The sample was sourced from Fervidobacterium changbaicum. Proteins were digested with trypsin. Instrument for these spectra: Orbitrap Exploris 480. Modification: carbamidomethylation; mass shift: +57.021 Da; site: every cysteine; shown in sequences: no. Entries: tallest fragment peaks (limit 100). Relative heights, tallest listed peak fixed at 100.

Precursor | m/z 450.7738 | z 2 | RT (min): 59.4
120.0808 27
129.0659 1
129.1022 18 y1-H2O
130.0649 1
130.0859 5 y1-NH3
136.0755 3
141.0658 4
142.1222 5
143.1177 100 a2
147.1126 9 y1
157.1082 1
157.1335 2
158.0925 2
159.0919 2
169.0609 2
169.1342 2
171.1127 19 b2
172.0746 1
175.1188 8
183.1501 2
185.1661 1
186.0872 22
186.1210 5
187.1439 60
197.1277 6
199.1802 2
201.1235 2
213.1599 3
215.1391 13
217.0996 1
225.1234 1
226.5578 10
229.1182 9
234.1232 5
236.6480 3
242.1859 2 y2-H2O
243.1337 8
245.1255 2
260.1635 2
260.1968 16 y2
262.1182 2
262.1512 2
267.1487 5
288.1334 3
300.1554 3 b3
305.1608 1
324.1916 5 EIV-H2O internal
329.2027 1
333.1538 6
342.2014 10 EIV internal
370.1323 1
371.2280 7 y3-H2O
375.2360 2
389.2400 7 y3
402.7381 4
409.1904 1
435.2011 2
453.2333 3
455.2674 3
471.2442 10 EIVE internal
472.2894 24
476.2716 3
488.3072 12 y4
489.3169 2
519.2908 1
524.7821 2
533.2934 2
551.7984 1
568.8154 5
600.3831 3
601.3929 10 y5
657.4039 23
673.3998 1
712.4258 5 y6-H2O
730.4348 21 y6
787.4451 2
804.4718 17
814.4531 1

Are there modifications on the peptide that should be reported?
No.

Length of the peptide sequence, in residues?
8 residues in total.

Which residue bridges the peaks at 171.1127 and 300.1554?
Observed 129.0427, residue mass 129.0426, matched to glutamate (E).

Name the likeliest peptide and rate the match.
GIEIVEIK (prob. 0.99)

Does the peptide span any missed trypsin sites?
There are none.

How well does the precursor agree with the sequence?
Taking 450.7737 as the calculated m/z, the error equals +0.3 ppm.

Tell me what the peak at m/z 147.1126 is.
m/z 147.1126 is identified as y1, representing the last residue (K), charge 1+.

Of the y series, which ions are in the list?
y1, y2, y3, y4, y5 and y6.